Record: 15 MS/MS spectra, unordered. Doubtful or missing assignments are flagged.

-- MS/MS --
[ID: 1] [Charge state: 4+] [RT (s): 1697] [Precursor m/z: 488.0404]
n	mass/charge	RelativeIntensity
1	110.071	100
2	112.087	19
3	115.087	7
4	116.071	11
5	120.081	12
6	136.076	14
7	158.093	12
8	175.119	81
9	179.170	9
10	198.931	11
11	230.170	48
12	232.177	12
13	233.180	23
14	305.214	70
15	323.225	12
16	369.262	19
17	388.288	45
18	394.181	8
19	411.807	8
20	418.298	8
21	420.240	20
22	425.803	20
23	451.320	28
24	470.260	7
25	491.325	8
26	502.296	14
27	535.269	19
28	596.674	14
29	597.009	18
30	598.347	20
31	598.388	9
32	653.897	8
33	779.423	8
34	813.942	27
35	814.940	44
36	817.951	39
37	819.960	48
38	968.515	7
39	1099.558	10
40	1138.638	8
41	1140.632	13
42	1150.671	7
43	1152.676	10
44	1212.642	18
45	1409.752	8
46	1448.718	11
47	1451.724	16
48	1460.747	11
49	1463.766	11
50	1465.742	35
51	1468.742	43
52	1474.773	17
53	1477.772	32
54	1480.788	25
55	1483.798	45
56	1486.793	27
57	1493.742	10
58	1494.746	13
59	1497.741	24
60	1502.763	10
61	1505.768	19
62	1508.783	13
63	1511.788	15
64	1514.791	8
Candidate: (+304.21)-K(+304.21)LMEECK(+304.21)R
Match probability: 90%
Lower-ranked matches: n/a
Calculated mass: 1948.1420 Da
Protein match: Vesicle-associated membrane protein-associated protein A (VAPA, Q9P0L0)
Organism: Homo sapiens
Fragment ions: 112.087 = R-NH3 immonium | 158.093 = y1-NH3 | 175.119 = y1 | 305.214 = intact tag | 369.262 = b1^2+ | 420.240 = y4^2+ | 425.803 = b2^2+ | 491.325 = b3^2+ | 968.515 = y5 | 1099.558 = y6 | 1212.642 = y7

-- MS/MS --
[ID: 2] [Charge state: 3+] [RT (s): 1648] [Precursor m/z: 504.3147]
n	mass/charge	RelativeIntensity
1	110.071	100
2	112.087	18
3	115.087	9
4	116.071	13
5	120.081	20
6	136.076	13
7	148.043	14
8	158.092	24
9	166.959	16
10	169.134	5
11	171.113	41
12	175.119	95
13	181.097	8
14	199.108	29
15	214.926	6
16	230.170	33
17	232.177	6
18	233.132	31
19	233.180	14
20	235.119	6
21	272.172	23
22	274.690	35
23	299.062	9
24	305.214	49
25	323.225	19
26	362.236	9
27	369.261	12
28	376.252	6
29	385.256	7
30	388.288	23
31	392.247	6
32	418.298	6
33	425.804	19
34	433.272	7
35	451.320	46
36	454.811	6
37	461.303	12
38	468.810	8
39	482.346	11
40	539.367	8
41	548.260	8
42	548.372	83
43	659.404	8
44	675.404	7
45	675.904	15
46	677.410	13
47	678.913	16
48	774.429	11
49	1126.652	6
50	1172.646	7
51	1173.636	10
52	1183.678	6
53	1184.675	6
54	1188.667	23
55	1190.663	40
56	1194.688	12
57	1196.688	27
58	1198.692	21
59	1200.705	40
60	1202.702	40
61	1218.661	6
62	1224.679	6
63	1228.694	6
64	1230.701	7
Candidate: (+304.21)-K(+304.21)LINQMR
Match probability: 99%
Lower-ranked matches: n/a
Calculated mass: 1509.9310 Da
Protein match: WD repeat-containing protein 36 (WDR36, Q8NI36)
Organism: Homo sapiens
Fragment ions: 112.087 = R-NH3 immonium | 158.092 = y1-NH3 | 175.119 = y1 | 305.214 = intact tag | 369.261 = b1^2+ | 425.804 = b2^2+ | 482.346 = b3^2+ | 539.367 = b4^2+ | 548.260 = y4 | 774.429 = y6

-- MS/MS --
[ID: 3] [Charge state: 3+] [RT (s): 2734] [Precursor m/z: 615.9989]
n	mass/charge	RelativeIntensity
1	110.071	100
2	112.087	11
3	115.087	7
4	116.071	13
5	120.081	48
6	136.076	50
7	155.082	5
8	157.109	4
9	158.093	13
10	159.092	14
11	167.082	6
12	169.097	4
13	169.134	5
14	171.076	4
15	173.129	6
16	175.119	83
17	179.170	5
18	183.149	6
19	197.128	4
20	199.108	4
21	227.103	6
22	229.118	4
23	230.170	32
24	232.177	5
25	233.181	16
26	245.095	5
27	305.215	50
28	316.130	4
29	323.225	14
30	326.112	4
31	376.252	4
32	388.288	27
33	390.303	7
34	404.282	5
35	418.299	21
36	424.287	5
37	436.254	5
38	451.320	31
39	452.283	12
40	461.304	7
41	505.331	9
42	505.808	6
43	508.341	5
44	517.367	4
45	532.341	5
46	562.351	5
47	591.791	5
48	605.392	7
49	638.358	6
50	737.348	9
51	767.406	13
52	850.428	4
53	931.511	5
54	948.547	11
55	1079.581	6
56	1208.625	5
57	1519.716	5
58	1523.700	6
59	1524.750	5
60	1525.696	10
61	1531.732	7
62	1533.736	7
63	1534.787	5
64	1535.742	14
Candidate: (+304.21)-FWEMPEK(+304.21)DR
Match probability: 99%
Lower-ranked matches: n/a
Calculated mass: 1844.9740 Da
Protein match: ESF1 homolog (ESF1, Q9H501)
Organism: Homo sapiens
Fragment ions: 112.087 = R-NH3 immonium | 120.081 = F immonium | 157.109 = y1-H2O | 158.093 = y1-NH3 | 159.092 = W immonium | 175.119 = y1 | 305.215 = intact tag | 424.287 = a1 | 452.283 = b1 | 638.358 = b2 | 767.406 = b3 | 931.511 = y5-NH3 | 948.547 = y5 | 1079.581 = y6 | 1208.625 = y7

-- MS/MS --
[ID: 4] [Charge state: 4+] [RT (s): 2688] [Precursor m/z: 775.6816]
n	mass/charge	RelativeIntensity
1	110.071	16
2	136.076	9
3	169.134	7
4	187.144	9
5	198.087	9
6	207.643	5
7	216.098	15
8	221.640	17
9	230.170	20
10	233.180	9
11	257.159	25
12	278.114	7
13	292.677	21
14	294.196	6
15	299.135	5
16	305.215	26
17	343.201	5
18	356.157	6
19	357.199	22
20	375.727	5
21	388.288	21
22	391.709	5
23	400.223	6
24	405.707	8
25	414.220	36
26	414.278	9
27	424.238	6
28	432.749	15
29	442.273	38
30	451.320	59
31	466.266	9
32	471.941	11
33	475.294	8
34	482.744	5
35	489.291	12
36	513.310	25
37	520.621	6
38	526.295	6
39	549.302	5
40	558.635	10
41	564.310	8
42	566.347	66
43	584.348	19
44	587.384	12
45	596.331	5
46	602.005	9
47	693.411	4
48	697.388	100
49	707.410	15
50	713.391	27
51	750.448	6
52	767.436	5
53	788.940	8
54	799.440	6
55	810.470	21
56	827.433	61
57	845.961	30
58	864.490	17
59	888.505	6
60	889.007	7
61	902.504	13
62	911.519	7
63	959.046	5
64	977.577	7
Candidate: (+304.21)-HAAENPGK(+304.21)YNILGTNTIMDK(+304.21)
Match probability: 99%
Lower-ranked matches: n/a
Calculated mass: 3098.7004 Da
Protein match: Heterogeneous nuclear ribonucleoprotein U (HNRNPU, Q00839)
Organism: Homo sapiens
Fragment ions: 110.071 = H immonium | 136.076 = Y immonium | 198.087 = int. TN-H2O | 216.098 = int. TN | 221.640 = b1^2+ | 257.159 = b2^2+ | 278.114 = int. YN | 292.677 = b3^2+ | 305.215 = intact tag | 357.199 = b4^2+ | 405.707 = b5-NH3^2+ | 414.220 = b5^2+ | 414.278 = a1 | 442.273 = b1 | 451.320 = y1 | 471.941 = b8^3+ | 482.744 = b7-NH3^2+ | 513.310 = b2 | 526.295 = b9^3+ | 564.310 = b10^3+ | 566.347 = y2 | 584.348 = b3 | 587.384 = int. PGK(+304.21) | 602.005 = b11^3+ | 697.388 = y3 | 707.410 = b8^2+ | 713.391 = b4 | 750.448 = int. PGK(+304.21)Y | 767.436 = int. GK(+304.21)YN | 788.940 = b9^2+ | 799.440 = a5 | 810.470 = y4 | 827.433 = b5 | 845.961 = b10^2+ | 864.490 = int. PGK(+304.21)YN | 902.504 = b11^2+ | 911.519 = y5 | 959.046 = b12^2+ | 977.577 = int. PGK(+304.21)YNI

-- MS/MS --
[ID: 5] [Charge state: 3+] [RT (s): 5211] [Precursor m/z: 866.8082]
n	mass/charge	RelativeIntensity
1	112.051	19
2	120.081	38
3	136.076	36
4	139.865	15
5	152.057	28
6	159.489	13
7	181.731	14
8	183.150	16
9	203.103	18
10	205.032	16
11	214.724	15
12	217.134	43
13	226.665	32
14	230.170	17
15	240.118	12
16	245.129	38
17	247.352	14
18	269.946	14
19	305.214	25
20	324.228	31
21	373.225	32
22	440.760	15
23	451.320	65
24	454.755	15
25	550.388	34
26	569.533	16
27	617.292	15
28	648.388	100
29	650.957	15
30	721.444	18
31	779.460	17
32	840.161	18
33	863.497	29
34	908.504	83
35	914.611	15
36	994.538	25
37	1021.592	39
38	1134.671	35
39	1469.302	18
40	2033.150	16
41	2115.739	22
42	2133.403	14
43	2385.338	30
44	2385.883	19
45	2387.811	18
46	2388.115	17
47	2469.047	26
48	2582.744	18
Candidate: (+304.21)-TLEPYILPFMFYNDVK(+304.21)
Match probability: 90%
Lower-ranked matches: n/a
Calculated mass: 2597.4101 Da
Protein match: Structural maintenance of chromosomes flexible hinge domain-containing protein 1 (SMCHD1, A6NHR9)
Organism: Homo sapiens
Fragment ions: 120.081 = F immonium | 136.076 = Y immonium | 305.214 = intact tag | 324.228 = int. ILP | 451.320 = y1 | 550.388 = y2 | 648.388 = b3 | 779.460 = y4 | 908.504 = b5 | 1021.592 = b6 | 1134.671 = b7

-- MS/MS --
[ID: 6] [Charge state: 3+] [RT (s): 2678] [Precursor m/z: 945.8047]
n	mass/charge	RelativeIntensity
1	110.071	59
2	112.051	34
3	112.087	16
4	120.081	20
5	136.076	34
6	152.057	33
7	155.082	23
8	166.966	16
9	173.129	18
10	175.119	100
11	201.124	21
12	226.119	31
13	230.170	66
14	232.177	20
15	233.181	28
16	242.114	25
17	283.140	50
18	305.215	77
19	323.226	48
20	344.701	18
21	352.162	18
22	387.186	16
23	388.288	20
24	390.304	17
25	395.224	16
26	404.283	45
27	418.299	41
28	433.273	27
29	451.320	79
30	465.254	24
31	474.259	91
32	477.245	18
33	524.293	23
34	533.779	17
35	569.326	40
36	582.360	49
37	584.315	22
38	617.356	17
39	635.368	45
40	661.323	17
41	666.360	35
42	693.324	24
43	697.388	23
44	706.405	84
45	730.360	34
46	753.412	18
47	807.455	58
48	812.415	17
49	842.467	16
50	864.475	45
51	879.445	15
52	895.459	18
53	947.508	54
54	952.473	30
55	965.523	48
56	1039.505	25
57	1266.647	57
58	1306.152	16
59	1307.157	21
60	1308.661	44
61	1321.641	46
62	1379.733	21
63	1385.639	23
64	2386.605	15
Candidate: (+304.21)-VSGSATGTVSDLAPGQSGM(+15.99)DDMK(+304.21)
Match probability: 99%
Lower-ranked matches: n/a
Calculated mass: 2834.3923 Da
Protein match: Pre-mRNA-splicing factor SYF1 (XAB2, Q9HCS7)
Organism: Homo sapiens
Fragment ions: 226.119 = int. APG | 283.140 = int. PGQ | 305.215 = intact tag | 387.186 = int. SDLA | 404.283 = b1 | 451.320 = y1 | 582.360 = y2 | 617.356 = b4-H2O | 635.368 = b4 | 661.323 = y10-CH4SO^2+ | 693.324 = y10^2+ | 697.388 = y3 | 706.405 = b5 | 807.455 = b6 | 812.415 = y4 | 864.475 = b7 | 947.508 = b8-H2O | 952.473 = y6-CH4SO | 965.523 = b8 | 1039.505 = y7-CH4SO | 1266.647 = b11 | 1321.641 = y10-CH4SO | 1379.733 = b12 | 1385.639 = y10

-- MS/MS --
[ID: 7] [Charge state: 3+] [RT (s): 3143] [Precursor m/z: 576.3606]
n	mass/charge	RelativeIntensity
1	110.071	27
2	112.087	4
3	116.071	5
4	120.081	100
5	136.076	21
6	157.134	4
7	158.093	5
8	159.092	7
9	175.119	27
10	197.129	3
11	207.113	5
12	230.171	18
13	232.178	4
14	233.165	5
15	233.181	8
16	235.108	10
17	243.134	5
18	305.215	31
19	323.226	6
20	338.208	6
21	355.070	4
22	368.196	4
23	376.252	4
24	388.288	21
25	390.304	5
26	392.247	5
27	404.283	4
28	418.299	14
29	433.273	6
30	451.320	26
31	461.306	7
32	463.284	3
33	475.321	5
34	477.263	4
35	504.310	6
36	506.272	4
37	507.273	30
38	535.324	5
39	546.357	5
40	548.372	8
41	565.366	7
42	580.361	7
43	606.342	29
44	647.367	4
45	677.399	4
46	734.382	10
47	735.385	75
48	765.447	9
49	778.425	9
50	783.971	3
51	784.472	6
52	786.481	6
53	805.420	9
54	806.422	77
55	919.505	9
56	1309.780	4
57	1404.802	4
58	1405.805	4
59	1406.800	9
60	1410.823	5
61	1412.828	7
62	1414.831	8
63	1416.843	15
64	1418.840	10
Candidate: (+304.21)-LFAELEIK(+304.21)R
Match probability: 99%
Lower-ranked matches: n/a
Calculated mass: 1726.0638 Da
Protein match: DnaJ homolog subfamily C member 8 (DNAJC8, O75937)
Organism: Homo sapiens
Fragment ions: 112.087 = R-NH3 immonium | 120.081 = F immonium | 158.093 = y1-NH3 | 175.119 = y1 | 305.215 = intact tag | 390.304 = a1 | 418.299 = b1 | 565.366 = b2 | 765.447 = b4 | 1309.780 = y8

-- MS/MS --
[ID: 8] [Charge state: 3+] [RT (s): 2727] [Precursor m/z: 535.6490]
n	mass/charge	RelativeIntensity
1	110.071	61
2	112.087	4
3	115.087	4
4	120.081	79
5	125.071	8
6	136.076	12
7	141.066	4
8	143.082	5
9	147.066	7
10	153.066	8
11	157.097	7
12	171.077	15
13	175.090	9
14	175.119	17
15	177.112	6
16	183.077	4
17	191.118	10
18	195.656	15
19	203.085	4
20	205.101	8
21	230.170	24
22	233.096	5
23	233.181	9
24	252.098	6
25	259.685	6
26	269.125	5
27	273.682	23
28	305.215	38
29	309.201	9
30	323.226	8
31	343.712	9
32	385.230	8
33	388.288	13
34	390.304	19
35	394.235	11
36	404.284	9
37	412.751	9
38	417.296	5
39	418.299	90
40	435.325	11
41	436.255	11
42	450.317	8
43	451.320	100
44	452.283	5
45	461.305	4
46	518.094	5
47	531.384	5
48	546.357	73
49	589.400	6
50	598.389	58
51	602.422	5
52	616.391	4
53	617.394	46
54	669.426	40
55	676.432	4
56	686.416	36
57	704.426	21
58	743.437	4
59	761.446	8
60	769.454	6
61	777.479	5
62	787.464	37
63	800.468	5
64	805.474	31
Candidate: (+304.21)-IQASTMAFK(+304.21)
Match probability: 99%
Lower-ranked matches: n/a
Calculated mass: 1603.9253 Da
Protein match: Transgelin-2 (TAGLN2, P37802)
Organism: Homo sapiens
Fragment ions: 120.081 = F immonium | 175.090 = int. MA-CO | 203.085 = int. MA | 205.101 = int. TM-CO | 233.096 = int. TM | 305.215 = intact tag | 390.304 = a1 | 418.299 = b1 | 451.320 = y1 | 546.357 = b2 | 589.400 = a3 | 598.389 = y2 | 617.394 = b3 | 669.426 = y3 | 676.432 = a4 | 686.416 = b4-H2O | 704.426 = b4 | 777.479 = a5 | 787.464 = b5-H2O | 800.468 = y4 | 805.474 = b5

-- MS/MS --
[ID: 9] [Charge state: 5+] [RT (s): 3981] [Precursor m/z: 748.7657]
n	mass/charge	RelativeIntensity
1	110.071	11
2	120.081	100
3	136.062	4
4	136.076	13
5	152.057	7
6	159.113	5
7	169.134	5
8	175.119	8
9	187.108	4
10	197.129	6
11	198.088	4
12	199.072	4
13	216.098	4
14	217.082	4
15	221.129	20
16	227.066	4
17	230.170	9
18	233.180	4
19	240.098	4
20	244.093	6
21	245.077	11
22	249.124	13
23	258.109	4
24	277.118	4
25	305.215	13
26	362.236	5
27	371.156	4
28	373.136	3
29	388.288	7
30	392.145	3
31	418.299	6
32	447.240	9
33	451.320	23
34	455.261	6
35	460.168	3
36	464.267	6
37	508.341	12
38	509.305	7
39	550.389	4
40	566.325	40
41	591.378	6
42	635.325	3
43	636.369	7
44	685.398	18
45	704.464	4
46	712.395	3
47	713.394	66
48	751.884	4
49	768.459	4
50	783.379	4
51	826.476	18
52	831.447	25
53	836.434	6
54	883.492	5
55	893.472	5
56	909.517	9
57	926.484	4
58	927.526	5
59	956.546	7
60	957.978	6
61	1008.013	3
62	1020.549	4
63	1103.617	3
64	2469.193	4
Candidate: (+304.21)-GFGFITFEDEQSVDQAVNM(+15.99)HFHDIM(+15.99)GK(+304.21)
Match probability: 90%
Lower-ranked matches: n/a
Calculated mass: 3738.7944 Da
Protein match: DAZ-associated protein 1 (DAZAP1, Q96EP5)
Organism: Homo sapiens
Fragment ions: 110.071 = H immonium | 120.081 = F immonium | 159.113 = int. SV-CO | 187.108 = int. SV | 198.088 = int. QS-H2O | 216.098 = int. QS | 217.082 = int. ED-CO | 221.129 = int. TF-CO | 227.066 = int. ED-H2O | 240.098 = int. EQ-H2O | 244.093 = int. DQ | 245.077 = int. ED | 249.124 = int. TF | 258.109 = int. EQ | 277.118 = int. FE | 305.215 = intact tag | 362.236 = b1 | 373.136 = int. DEQ | 392.145 = int. FED | 451.320 = y1 | 460.168 = int. DEQS | 508.341 = y2 | 509.305 = b2 | 566.325 = b3 | 591.378 = y3-CH4SO | 685.398 = a4 | 704.464 = y4-CH4SO | 713.394 = b4 | 768.459 = y4 | 783.379 = y10^2+ | 826.476 = b5 | 883.492 = y5 | 909.517 = b6-H2O | 927.526 = b6 | 956.546 = y6-CH4SO | 1020.549 = y6 | 1103.617 = y7-CH4SO

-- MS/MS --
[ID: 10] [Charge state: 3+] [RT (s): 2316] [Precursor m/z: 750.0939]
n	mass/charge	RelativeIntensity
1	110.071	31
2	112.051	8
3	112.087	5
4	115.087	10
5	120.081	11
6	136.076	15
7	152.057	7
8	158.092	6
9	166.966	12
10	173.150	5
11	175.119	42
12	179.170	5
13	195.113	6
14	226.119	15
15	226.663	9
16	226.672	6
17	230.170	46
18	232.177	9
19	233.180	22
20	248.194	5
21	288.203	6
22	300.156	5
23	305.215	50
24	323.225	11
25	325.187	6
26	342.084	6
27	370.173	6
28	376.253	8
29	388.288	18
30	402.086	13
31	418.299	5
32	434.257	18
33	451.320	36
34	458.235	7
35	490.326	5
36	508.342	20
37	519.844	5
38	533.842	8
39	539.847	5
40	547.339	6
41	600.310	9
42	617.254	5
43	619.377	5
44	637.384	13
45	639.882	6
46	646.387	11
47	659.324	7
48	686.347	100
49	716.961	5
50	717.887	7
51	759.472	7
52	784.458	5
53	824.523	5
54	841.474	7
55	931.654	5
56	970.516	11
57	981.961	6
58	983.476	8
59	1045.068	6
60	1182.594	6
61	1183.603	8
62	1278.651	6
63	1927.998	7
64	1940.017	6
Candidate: (+304.21)-ELK(+304.21)SPDEGFEGK(+304.21)
Match probability: 99%
Lower-ranked matches: n/a
Calculated mass: 2247.2568 Da
Fragment ions: 120.081 = F immonium | 305.215 = intact tag | 434.257 = b1 | 451.320 = y1 | 490.326 = b3^2+ | 508.342 = y2 | 533.842 = b4^2+ | 547.339 = b2 | 619.377 = y3-H2O | 637.384 = y3 | 639.882 = b6^2+ | 784.458 = y4 | 841.474 = y5 | 970.516 = y6 | 1182.594 = y8 | 1183.603 = y8 isotope

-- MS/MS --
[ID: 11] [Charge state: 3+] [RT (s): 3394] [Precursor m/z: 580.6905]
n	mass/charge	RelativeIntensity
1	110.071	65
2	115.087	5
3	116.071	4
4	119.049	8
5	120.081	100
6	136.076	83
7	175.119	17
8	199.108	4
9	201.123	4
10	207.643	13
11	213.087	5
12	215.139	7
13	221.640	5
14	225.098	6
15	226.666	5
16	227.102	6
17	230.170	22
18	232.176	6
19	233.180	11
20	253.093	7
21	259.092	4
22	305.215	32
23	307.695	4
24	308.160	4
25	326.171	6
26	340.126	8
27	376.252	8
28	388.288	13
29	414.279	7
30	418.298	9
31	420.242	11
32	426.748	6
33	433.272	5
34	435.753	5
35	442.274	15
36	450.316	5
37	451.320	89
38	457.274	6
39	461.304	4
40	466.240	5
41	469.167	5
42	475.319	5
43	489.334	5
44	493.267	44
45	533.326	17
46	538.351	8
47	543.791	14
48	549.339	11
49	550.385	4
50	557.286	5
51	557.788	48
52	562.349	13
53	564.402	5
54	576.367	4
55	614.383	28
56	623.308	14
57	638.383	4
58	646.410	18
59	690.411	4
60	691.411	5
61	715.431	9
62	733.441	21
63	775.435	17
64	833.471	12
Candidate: (+304.21)-ALSEQILMVK(+304.21)
Match probability: 80%
Lower-ranked matches: n/a
Fragment ions: 305.215 = intact tag | 376.252 = b1 | 451.320 = y1 | 489.334 = b2 | 550.385 = y2 | 576.367 = b3 | 833.471 = b5

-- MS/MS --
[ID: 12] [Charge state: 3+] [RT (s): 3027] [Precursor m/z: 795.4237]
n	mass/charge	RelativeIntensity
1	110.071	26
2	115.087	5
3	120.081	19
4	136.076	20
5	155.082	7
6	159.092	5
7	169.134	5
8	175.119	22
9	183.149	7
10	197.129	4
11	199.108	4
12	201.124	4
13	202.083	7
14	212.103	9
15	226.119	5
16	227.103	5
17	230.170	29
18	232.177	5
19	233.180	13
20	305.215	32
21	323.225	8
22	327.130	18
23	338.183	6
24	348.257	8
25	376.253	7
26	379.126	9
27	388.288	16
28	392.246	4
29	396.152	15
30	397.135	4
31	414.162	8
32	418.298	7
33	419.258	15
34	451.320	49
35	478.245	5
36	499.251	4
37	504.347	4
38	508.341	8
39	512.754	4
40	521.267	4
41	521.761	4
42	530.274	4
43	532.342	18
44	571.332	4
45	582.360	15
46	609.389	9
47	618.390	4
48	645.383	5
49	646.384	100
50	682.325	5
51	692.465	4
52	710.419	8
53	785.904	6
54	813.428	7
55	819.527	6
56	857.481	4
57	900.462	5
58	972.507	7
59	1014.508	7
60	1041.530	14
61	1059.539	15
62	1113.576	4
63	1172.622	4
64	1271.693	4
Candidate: (+304.21)-NLNPNDSIVVNSCQMK(+304.21)
Match probability: 99%
Lower-ranked matches: n/a
Calculated mass: 2383.2485 Da
Protein match: General transcription factor 3C polypeptide 1 (GTF3C1, Q12789)
Organism: Homo sapiens
Fragment ions: 201.124 = int. SI | 202.083 = int. NS | 212.103 = int. NP | 305.215 = intact tag | 327.130 = int. PND | 414.162 = int. PNDS | 419.258 = b1 | 451.320 = y1 | 504.347 = a2 | 532.342 = b2 | 582.360 = y2 | 618.390 = a3 | 646.384 = b3 | 710.419 = y3 | 813.428 = y4 | 857.481 = b5 | 900.462 = y5 | 972.507 = b6 | 1014.508 = y6 | 1041.530 = b7-H2O | 1059.539 = b7 | 1113.576 = y7 | 1172.622 = b8 | 1271.693 = b9

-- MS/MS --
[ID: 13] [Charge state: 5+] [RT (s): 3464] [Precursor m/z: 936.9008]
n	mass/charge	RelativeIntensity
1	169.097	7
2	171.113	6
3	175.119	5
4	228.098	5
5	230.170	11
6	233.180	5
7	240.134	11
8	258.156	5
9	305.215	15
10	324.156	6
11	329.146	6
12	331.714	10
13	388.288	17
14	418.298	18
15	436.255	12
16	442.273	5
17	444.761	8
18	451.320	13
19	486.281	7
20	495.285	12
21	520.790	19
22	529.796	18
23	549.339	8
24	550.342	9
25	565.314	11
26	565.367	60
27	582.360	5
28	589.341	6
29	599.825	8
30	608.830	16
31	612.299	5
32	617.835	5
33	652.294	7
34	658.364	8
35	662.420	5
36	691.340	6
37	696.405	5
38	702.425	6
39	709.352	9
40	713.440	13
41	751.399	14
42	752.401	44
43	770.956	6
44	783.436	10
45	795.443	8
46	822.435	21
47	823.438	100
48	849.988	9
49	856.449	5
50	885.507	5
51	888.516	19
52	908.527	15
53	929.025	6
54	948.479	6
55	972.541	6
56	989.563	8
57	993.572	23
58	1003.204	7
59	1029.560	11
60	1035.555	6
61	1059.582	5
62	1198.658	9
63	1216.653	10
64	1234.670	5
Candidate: (+304.21)-IFPPETSASVAATPPPSTASAPAAVNSSASADK(+304.21)PLSNMK(+304.21)
Match probability: 99%
Lower-ranked matches: n/a
Calculated mass: 4679.4938 Da
Protein match: Poly [ADP-ribose] polymerase 1 (PARP1, P09874)
Organism: Homo sapiens
Fragment ions: 240.134 = int. APA | 305.215 = intact tag | 324.156 = int. PPE | 418.298 = b1 | 451.320 = y1 | 565.367 = b2 | 582.360 = y2 | 662.420 = b3 | 696.405 = y3 | 713.440 = y7^2+ | 770.956 = y8^2+ | 783.436 = y4 | 849.988 = y10^2+ | 885.507 = y11^2+ | 888.516 = b5 | 929.025 = y12^2+ | 972.541 = y13^2+ | 989.563 = b6 | 993.572 = y6 | 1003.204 = y25^3+ | 1029.560 = y14^2+ | 1035.555 = y26^3+ | 1198.658 = y18^2+ | 1216.653 = b9-H2O | 1234.670 = b9

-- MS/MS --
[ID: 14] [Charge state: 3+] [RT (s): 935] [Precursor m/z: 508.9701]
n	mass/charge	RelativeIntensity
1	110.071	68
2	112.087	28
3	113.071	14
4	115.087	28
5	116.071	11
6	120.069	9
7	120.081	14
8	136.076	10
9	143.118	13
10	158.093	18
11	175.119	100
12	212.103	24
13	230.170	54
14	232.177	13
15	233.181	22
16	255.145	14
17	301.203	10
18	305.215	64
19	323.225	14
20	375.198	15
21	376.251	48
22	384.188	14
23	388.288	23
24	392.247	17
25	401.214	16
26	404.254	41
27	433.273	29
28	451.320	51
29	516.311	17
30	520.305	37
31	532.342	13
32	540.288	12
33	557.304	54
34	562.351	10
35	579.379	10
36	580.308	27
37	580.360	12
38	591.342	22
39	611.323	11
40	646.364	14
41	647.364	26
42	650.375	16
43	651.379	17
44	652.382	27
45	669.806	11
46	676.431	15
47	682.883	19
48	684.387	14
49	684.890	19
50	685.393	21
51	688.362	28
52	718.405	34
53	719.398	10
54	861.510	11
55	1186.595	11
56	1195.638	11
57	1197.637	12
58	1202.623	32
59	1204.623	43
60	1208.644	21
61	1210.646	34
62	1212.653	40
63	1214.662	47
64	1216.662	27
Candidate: (+304.21)-QVADAREK(+304.21)
Match probability: 90%
Lower-ranked matches: n/a
Calculated mass: 1523.8917 Da
Protein match: Polymerase delta-interacting protein 3 (POLDIP3, Q9BY77)
Organism: Homo sapiens
Fragment ions: 112.087 = R-NH3 immonium | 305.215 = intact tag | 404.254 = y4^2+ | 433.273 = b1 | 451.320 = y1 | 532.342 = b2 | 562.351 = y2-H2O | 580.360 = y2 | 718.405 = b4

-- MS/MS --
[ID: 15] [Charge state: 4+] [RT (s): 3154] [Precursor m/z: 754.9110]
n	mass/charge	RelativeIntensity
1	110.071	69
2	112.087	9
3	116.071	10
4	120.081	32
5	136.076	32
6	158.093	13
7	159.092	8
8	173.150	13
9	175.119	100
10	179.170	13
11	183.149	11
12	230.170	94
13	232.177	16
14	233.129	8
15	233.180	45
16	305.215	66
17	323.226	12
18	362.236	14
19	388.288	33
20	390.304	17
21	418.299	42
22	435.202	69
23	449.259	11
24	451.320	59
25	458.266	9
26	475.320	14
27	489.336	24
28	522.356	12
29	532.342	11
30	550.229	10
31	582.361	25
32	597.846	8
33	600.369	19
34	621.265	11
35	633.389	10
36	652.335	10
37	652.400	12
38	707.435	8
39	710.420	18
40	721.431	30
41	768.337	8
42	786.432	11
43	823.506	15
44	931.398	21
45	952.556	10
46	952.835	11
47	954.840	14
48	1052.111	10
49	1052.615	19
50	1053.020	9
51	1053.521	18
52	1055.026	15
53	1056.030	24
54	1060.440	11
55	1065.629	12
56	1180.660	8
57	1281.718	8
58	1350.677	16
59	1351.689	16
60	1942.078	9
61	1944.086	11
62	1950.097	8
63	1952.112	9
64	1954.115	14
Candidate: (+304.21)-GLGTSTAK(+304.21)EAK(+304.21)EYFADMER
Match probability: 99%
Lower-ranked matches: n/a
Calculated mass: 3015.6157 Da
Protein match: DNA topoisomerase 2-beta (TOP2B, Q02880)
Organism: Homo sapiens
Fragment ions: 112.087 = R-NH3 immonium | 120.081 = F immonium | 136.076 = Y immonium | 158.093 = y1-NH3 | 175.119 = y1 | 305.215 = intact tag | 362.236 = b1 | 435.202 = y3 | 475.320 = b2 | 532.342 = b3 | 550.229 = y4 | 621.265 = y5 | 633.389 = b4 | 768.337 = y6 | 931.398 = y7 | 1060.440 = y8

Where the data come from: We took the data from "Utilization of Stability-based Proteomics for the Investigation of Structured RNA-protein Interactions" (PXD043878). Taxonomy: Homo sapiens. The sample: strain: LNCaP; material: nuclear lysate. Proteolysis: trypsin. Acquired on Orbitrap Exploris 480 with HCD.